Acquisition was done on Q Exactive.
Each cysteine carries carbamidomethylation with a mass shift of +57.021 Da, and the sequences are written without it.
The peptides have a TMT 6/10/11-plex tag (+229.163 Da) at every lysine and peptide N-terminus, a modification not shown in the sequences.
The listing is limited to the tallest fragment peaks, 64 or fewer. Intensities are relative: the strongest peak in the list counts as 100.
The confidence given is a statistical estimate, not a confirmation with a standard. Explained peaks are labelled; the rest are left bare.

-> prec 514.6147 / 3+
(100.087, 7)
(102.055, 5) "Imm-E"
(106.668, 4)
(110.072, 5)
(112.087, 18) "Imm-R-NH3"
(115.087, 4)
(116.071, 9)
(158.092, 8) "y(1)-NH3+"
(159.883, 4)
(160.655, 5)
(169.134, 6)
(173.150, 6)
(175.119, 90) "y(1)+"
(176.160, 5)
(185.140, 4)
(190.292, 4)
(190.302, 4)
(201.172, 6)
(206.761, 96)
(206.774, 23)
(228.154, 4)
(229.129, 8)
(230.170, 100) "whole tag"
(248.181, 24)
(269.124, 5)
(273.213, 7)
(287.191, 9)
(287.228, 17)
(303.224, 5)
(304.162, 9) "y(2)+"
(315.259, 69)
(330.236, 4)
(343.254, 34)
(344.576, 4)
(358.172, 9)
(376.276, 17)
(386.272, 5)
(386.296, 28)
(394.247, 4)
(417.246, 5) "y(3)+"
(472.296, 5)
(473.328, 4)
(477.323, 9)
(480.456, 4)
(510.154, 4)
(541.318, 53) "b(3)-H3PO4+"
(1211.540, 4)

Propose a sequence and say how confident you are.
T[Phospho]VEEKLER
Assignment confidence: 99%
Next best: -

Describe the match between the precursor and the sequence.
Using the theoretical m/z of 514.6162, one obtains an error of -2.9 ppm.

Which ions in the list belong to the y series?
y1, y2 and y3.

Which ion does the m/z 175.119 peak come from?
The peak at m/z 175.119 comes from y(1)+, that is, the last residue (R), charge 1+.